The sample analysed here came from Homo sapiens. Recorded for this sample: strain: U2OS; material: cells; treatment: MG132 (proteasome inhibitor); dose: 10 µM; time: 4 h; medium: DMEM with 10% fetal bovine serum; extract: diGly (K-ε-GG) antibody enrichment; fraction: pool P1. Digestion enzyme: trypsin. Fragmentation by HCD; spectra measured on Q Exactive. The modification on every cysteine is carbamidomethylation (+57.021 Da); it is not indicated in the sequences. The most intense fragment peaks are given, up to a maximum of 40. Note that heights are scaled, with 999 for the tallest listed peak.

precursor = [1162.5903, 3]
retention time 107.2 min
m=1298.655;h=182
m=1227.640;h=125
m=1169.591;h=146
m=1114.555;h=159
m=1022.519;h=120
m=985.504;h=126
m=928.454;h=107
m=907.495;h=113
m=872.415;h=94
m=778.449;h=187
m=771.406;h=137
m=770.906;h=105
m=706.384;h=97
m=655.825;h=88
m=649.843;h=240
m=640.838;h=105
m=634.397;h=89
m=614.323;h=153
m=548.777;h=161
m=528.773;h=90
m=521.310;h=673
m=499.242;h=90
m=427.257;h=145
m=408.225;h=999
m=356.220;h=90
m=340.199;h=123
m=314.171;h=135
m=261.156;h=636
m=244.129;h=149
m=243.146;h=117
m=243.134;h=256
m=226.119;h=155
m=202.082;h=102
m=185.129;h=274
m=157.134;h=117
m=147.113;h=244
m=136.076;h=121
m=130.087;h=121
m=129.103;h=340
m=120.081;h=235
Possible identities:
1. K(gg)PPTFGDASVIALELLNSGYEFDEGSIIFNK | 99%
PTMs: a diglycine remnant of ubiquitin on K1; Precursor error: +2.5 ppm; Cleavages seen: 16 of 30; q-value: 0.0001; From protein: ATP synthase F(1) complex subunit gamma, mitochondrial (ATP5F1C, P36542); Position in protein: 159-189; Species: Homo sapiens; Measured neutral mass: 3484.749 Da; Order not shown by the fragments: K1-P2, P3-A8, S9-V10, L15-E21, G25-S26
Peak assignments:
m=1298.655;h=182 "unassigned"
m=1227.640;h=125 "b11"
m=1169.591;h=146 "y10"
m=1114.555;h=159 "b10"
m=1022.519;h=120 "y9"
m=985.504;h=126 "unassigned"
m=928.454;h=107 "b8"
m=907.495;h=113 "y8"
m=872.415;h=94 "unassigned"
m=778.449;h=187 "y7"
m=771.406;h=137 "b14^2 isotope"
m=770.906;h=105 "b14^2"
m=706.384;h=97 "b13^2"
m=655.825;h=88 "unassigned"
m=649.843;h=240 "b12^2"
m=640.838;h=105 "b12-18^2"
m=634.397;h=89 "y5"
m=614.323;h=153 "b11^2"
m=548.777;h=161 "b10-18^2"
m=528.773;h=90 "unassigned"
m=521.310;h=673 "y4"
m=499.242;h=90 "b9-18^2"
m=427.257;h=145 "IALE internal"
m=408.225;h=999 "y3"
m=356.220;h=90 "LEL internal"
m=340.199;h=123 "b2"
m=314.171;h=135 "ALE internal"
m=261.156;h=636 "y2"
m=244.129;h=149 "y2-17"
m=243.146;h=117 "y2-18"
m=243.134;h=256 "LE internal"
m=226.119;h=155 "unassigned"
m=202.082;h=102 "NS internal"
m=185.129;h=274 "IA internal"
m=157.134;h=117 "IA-28 internal"
m=147.113;h=244 "y1"
m=136.076;h=121 "Imm-Y"
m=130.087;h=121 "y1-17"
m=129.103;h=340 "y1-18"
m=120.081;h=235 "Imm-F"